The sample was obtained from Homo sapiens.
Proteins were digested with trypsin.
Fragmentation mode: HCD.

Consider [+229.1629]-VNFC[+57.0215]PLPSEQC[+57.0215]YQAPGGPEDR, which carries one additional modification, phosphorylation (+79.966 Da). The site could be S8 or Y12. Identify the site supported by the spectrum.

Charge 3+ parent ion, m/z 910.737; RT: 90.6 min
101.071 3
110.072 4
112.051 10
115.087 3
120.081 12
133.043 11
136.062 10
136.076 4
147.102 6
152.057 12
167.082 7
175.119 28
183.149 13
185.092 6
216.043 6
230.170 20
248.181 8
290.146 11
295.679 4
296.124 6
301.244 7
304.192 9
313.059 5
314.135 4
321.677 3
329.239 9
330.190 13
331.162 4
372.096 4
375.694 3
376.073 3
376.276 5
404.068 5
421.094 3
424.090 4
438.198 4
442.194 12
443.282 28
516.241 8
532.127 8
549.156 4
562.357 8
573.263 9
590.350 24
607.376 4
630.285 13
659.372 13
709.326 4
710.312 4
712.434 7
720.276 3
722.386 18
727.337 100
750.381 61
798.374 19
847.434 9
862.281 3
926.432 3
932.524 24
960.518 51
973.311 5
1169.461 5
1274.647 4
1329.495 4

ion(s): y10 at 1169.461 and y11 at 1329.495 | fits: Y12 | does not fit: S8. With the modification at Y12, the peptide reads [+229.1629]-VNFC[+57.0215]PLPSEQC[+57.0215]Y[+79.9663]QAPGGPEDR.

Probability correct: 99%
Peak assignments:
| m/z | ion |
|---|---|
| 101.07 | Imm-Q |
| 120.08 | Imm-F |
| 133.04 | Imm-C(cam) |
| 136.08 | Imm-Y |
| 167.08 | PS-H2O internal |
| 175.12 | y1 |
| 185.09 | PS internal |
| 216.04 | Imm-Y(ph) |
| 230.17 | intact tag |
| 290.15 | y2 |
| 296.12 | PSE-H2O internal |
| 301.24 | a1 |
| 314.14 | PSE internal |
| 329.24 | b1 |
| 372.10 | Y[+79.9663]Q internal |
| 376.07 | C[+57.0215]Y[+79.9663]-CO internal |
| 404.07 | C[+57.0215]Y[+79.9663] internal |
| 438.20 | PGGPE internal |
| 442.19 | PSEQ internal |
| 443.28 | b2 |
| 516.24 | y4 |
| 532.13 | QC[+57.0215]Y[+79.9663] internal |
| 562.36 | a3 |
| 573.26 | y5 |
| 590.35 | b3 |
| 630.29 | y6 |
| 709.33 | y7-H2O |
| 710.31 | y7-NH3 |
| 720.28 | y12-H2O^2+ |
| 722.39 | a4 |
| 727.34 | y7 |
| 750.38 | b4 |
| 798.37 | y8 |
| 847.43 | b5 |
| 926.43 | y9 |
| 932.52 | a6 |
| 960.52 | b6 |
| 1169.46 | y10 |
| 1329.50 | y11 |